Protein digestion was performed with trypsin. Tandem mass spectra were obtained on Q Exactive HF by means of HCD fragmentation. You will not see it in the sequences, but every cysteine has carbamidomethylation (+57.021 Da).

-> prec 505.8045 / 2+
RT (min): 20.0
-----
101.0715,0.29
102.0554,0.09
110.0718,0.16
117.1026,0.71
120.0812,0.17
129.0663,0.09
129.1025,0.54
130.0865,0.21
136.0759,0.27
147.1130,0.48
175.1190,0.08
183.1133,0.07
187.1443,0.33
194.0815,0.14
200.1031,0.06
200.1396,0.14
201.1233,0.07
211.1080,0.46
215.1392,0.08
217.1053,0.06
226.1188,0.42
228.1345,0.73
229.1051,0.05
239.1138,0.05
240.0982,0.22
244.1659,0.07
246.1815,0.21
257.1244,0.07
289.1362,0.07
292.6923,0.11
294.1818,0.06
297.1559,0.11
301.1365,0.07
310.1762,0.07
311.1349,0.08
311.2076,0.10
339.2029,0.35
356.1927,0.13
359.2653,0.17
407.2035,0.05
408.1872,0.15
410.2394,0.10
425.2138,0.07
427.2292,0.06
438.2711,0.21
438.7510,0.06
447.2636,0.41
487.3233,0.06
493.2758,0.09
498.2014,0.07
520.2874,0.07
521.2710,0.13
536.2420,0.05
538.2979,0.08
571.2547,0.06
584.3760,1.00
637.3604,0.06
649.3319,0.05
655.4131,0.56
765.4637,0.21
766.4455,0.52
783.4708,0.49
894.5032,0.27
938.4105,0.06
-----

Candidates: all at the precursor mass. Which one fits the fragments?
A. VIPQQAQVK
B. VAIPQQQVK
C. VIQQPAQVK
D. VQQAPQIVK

D, namely VQQAPQIVK.

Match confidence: firm, 99%
Labelled peaks:
101.07  Q immonium
129.10  y1-H2O
130.09  y1-NH3
147.11  y1
200.10  int QA
200.14  a2
211.11  b2-NH3
226.12  int PQ
228.13  b2
244.17  y4 2+
246.18  y2
257.12  int QQ
292.69  y5 2+
297.16  int QAP
339.20  int PQI
356.19  b3
359.27  y3
410.24  int APQI
425.21  int QQAP
427.23  b4
438.27  int PQIV
487.32  y4
584.38  y5
655.41  y6
766.45  y7-NH3
783.47  y7
894.50  y8-NH3